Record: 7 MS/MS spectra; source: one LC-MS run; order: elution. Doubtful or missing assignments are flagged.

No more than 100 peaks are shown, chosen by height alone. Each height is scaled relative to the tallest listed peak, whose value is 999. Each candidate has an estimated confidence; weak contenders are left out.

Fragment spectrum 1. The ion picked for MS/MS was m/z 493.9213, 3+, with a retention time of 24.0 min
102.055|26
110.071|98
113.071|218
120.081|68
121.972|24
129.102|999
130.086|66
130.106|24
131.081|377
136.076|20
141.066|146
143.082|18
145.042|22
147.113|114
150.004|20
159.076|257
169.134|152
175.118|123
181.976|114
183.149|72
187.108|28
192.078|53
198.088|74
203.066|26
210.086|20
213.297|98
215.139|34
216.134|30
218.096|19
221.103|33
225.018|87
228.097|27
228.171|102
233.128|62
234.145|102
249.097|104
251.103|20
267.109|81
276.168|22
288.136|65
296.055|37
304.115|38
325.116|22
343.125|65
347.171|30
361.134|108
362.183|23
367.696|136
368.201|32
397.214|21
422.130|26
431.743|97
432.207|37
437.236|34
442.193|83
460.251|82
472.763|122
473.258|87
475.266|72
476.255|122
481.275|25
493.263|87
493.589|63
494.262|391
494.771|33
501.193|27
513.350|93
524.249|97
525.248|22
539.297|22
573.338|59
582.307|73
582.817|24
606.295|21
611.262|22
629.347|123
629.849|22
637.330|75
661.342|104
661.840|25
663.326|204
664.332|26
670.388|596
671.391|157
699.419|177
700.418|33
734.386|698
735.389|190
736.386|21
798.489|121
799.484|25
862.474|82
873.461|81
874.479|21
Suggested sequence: GTGTSDVKPLTM(ox)SR(me) (confidence 60%)
Fragment assignments: 734.386 [y6], 670.388 [y6-CH4SO], 131.081 [a2], 159.076 [b2], 735.389 [y6 isotope], 671.391 [y6-CH4SO isotope], 141.066 [b2-H2O], 367.696 [y6 2+], 629.347 [y12-CH4SO 2+], 472.763 [y8-NH3 2+], 361.134 [internal GTSD], 661.342 [y12 2+], 524.249 [y4], 431.743 [y7 2+], 460.251 [y4-CH4SO], 862.474 [y7], 637.330 [y5], 198.088 [b3-H2O], 582.307 [y10 2+], 573.338 [y5-CH4SO], 304.115 [internal TSD], 368.201 [y6 2+ isotope], 501.193 [b6-H2O], 661.840 [y12 2+ isotope], 481.275 [y8 2+], 629.849 [y12-CH4SO 2+ isotope], 276.168 [y2], 525.248 [y4 isotope], 736.386 [y6 2nd isotope]

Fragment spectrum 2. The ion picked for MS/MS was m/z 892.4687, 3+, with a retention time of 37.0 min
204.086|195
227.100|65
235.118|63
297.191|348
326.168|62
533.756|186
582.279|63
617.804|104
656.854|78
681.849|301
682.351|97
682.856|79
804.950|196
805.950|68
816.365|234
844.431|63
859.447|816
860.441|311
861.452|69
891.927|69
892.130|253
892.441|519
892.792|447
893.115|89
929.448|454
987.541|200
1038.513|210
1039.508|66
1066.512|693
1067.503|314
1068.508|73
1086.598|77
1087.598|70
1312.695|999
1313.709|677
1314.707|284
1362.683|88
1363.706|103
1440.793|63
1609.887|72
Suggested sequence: VAVPSTVHC(cam)DPLIEAQLGGEKDLAR (confidence 40%)
Fragment assignments: 859.447 [b16 2+], 1066.512 [b10], 1038.513 [a10], 533.756 [b10 2+], 1086.598 [y10], 1609.887 [y15], 1087.598 [y10 isotope], 1039.508 [a10 isotope], 582.279 [b11 2+]

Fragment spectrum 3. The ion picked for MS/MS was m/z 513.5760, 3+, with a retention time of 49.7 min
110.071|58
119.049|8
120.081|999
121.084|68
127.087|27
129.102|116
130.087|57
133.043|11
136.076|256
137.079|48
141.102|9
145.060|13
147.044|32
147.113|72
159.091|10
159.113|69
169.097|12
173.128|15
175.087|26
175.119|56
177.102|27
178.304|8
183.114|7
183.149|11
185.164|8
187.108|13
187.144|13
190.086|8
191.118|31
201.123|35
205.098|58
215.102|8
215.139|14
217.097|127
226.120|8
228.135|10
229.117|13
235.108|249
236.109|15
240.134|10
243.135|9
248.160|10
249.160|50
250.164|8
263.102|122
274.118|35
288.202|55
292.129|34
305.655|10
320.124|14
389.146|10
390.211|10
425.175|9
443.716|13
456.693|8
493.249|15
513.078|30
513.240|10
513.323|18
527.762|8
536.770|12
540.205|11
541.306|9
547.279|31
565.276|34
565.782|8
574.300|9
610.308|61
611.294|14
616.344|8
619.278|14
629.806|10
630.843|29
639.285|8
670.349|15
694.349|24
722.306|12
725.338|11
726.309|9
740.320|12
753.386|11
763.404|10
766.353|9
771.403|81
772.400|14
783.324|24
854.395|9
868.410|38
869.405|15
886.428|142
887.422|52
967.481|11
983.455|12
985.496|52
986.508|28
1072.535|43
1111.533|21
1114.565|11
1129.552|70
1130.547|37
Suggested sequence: FDFGSVDTEH(cam)VTK (confidence 65%); alternatively FDFGSVDTE(cam)HVTK (confidence 5%)
Localization is not certain.
Fragment assignments (top candidate): 120.081 [immonium F], 235.108 [a2], 886.428 [y7], 263.102 [b2], 129.102 [y1-H2O], 771.403 [y6], 147.113 [y1], 1129.552 [y10], 159.113 [internal SV-CO], 121.084 [immonium F isotope], 205.098 [internal FG], 110.071 [immonium H], 130.087 [y1-NH3], 985.496 [y8], 1072.535 [y9], 868.410 [y7-H2O], 1130.547 [y10 isotope], 274.118 [internal FGS-H2O], 201.123 [internal VT], 565.276 [y10 2+], 292.129 [internal FGS], 986.508 [y8 isotope], 177.102 [internal FG-CO], 1111.533 [y10-H2O], 236.109 [a2 isotope], 493.249 [y8 2+], 173.128 [internal VT-CO], 670.349 [y5], 772.400 [y6 isotope], 320.124 [internal DFG], 145.060 [internal GS], 443.716 [y7 2+], 187.108 [internal SV], 169.097 [internal SV-H2O], 536.770 [y9 2+], 967.481 [y8-H2O], 753.386 [y6-H2O], 540.205 [internal DTEH(cam)], 248.160 [y2], 629.806 [y11-H2O 2+], 425.175 [internal TEH(cam)], 541.306 [y4], 215.102 [internal VD], 565.782 [y10 2+ isotope], 527.762 [y9-H2O 2+], 183.114 [internal VT-H2O]

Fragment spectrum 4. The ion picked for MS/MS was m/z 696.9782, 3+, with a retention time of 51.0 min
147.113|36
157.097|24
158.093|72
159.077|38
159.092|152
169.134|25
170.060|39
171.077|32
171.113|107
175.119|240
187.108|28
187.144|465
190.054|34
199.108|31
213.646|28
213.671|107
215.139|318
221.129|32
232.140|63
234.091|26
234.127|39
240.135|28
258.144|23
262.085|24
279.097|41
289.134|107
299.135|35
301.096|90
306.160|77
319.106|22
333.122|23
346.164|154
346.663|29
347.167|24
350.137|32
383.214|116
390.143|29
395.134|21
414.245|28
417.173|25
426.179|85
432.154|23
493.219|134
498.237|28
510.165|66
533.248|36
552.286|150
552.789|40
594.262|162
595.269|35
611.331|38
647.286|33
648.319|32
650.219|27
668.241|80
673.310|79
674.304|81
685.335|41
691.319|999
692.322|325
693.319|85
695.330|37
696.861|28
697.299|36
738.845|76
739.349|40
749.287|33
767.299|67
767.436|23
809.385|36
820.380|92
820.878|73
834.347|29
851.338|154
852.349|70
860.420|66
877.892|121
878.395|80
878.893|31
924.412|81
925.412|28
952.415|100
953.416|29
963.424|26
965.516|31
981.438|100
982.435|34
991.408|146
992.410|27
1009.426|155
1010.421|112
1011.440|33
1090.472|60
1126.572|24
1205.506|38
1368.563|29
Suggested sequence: WFDYSGNDGYESPRPAAR isolated at M+1 (confidence 90%)
Formula: C93H126N26O30; Theoretical neutral mass: 2086.9133 Da; From protein: Uncharacterized protein (DPMN_133483, A0A9D4G087); Residues: 38-55; Residues the ladder does not order: W1-F2, G6-D8, G9-R14, P15-A17
Fragment assignments: 175.119 [y1], 159.092 [immonium W], 552.286 [y10 2+], 877.892 [y16 2+], 820.380 [y15 2+], 878.395 [y16 2+ isotope], 306.160 [a2], 738.845 [y14 2+], 820.878 [y15 2+ isotope], 158.093 [y1-NH3], 739.349 [y14 2+ isotope], 552.789 [y10 2+ isotope], 695.330 [y13 2+], 878.893 [y16 2+ 2nd isotope], 414.245 [y4]

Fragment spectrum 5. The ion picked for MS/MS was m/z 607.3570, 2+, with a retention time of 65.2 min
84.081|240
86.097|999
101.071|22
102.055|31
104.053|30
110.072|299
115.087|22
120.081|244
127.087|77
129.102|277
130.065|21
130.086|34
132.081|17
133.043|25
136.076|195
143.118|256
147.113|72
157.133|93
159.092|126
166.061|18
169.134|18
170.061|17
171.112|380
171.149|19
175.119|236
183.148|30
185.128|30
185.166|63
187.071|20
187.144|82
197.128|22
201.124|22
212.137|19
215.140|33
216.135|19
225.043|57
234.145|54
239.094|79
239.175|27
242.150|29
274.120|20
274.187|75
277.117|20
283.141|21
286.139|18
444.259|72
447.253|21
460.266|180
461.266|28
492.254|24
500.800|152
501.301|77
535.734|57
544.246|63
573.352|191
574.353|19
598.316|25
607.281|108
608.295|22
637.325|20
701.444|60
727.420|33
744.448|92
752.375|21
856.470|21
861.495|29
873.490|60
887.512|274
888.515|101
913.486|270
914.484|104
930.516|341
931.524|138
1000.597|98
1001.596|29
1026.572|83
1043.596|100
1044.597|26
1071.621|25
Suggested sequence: VAIGEK(carb)IWVR (confidence 90%)
Formula: C56H92N16O14; Theoretical neutral mass: 1212.6979 Da; From protein: C1q domain-containing protein (DPMN_192722, A0A9D4BH43); Residues: 207-216; Residues the ladder does not order: V1-A2
Fragment assignments: 86.097 [immonium L/I], 171.112 [b2], 930.516 [y7], 913.486 [y7-NH3], 143.118 [a2], 175.119 [y1], 573.352 [y4], 460.266 [y3], 931.524 [y7 isotope], 159.092 [immonium W], 914.484 [y7-NH3 isotope], 1043.596 [y8], 157.133 [internal AI-CO], 744.448 [y5], 1026.572 [y8-NH3], 274.187 [y2], 873.490 [y6], 727.420 [y5-NH3], 102.055 [immonium E], 185.128 [internal AI], 242.150 [internal AIG], 461.266 [y3 isotope], 1044.597 [y8 isotope], 856.470 [y6-NH3], 187.071 [internal GE], 574.353 [y4 isotope]

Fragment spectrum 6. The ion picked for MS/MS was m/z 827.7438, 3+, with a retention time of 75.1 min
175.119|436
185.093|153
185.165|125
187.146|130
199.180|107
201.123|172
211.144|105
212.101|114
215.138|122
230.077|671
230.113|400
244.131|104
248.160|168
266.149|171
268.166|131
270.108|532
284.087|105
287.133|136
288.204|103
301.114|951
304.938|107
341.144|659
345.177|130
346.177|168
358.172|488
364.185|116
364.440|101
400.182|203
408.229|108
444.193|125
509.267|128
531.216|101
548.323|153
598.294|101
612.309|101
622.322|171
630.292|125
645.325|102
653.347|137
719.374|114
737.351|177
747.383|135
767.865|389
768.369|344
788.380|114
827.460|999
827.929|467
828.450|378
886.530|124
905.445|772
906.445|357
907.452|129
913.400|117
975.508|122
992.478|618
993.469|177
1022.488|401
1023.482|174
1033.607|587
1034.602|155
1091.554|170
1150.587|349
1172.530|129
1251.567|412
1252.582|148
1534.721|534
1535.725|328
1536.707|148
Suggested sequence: NDAVMKEITDNVKDAVNNFQSK isolated at M+1 (confidence 90%)
Formula: C104H170N30O38S; Theoretical neutral mass: 2479.2013 Da; From protein: Apple domain-containing protein (DPMN_077592, A0A9D3YQX1); Residues: 123-144; Residues the ladder does not order: N1-D2, K6-V12, D14-V16, F19-K22
Fragment assignments: 301.114 [b3], 230.077 [b2], 1022.488 [y9], 1150.587 [y10], 400.182 [b4], 737.351 [y6], 345.177 [y3-NH3], 509.267 [y4], 975.508 [y17 2+], 284.087 [b3-NH3], 531.216 [b5]

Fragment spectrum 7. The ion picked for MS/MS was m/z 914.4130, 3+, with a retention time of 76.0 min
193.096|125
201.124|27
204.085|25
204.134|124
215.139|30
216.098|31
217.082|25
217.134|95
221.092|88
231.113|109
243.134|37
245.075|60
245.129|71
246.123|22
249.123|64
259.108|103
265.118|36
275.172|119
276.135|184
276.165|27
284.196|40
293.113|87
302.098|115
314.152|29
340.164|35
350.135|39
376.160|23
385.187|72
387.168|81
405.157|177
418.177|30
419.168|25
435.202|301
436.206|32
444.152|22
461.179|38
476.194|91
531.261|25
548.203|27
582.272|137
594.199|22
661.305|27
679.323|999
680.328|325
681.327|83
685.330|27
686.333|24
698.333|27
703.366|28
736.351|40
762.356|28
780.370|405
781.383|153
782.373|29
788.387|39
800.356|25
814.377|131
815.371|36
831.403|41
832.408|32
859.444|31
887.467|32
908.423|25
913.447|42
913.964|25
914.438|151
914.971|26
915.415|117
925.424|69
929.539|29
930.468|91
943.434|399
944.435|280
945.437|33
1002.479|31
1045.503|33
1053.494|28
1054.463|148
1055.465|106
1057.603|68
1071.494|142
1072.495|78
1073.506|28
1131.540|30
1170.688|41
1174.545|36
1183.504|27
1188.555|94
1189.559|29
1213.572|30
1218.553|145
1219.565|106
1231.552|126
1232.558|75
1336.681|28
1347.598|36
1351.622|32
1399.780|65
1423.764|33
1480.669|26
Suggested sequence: VALSC(cam)K(carb)EVDEGYEFQYTPFC(cam)AGK (confidence 90%)
Formula: C121H177N29O40S2; Theoretical neutral mass: 2740.2149 Da; From protein: Filamin-A (DPMN_032751, A0A9D4RKE0); Residues: 679-701; Residues the ladder does not order: V1-L3, S4-C5, K6-E7, G22-K23
Fragment assignments: 679.323 [y6], 780.370 [y7], 943.434 [y8], 680.328 [y6 isotope], 435.202 [y4], 944.435 [y8 isotope], 276.135 [internal FQ], 405.157 [internal PFC(cam)], 1054.463 [y9-NH3], 1218.553 [y10], 1071.494 [y9], 582.272 [y5], 814.377 [b7-NH3], 1231.552 [b11], 193.096 [internal GY-CO], 204.134 [y2], 275.172 [y3], 302.098 [internal DEG], 1219.565 [y10 isotope], 1055.465 [y9-NH3 isotope], 217.134 [internal PF-CO], 476.194 [internal PFC(cam)A], 930.468 [b8], 221.092 [internal GY], 293.113 [internal YE], 681.327 [y6 2nd isotope], 1072.495 [y9 isotope], 1232.558 [b11 isotope], 245.129 [internal PF], 925.424 [y8-H2O], 245.075 [internal DE], 831.403 [b7], 284.196 [b3], 350.135 [internal EGY], 461.179 [internal C(cam)K(carb)E], 265.118 [internal YT], 1347.598 [y11], 1174.545 [b10], 340.164 [y6 2+], 945.437 [y8 2nd isotope], 1045.503 [b9], 832.408 [b7 isotope], 436.206 [y4 isotope], 418.177 [y4-NH3], 1073.506 [y9 2nd isotope], 762.356 [y7-H2O], 1053.494 [y9-H2O], 201.124 [internal LS], 685.330 [b6-NH3], 217.082 [internal DE-CO], 419.168 [internal SC(cam)K(carb)], 531.261 [b5], 686.333 [b6-NH3 isotope]

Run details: Origin (species): Dreissena polymorpha. Enzyme: trypsin. The spectra were recorded on Q Exactive HF.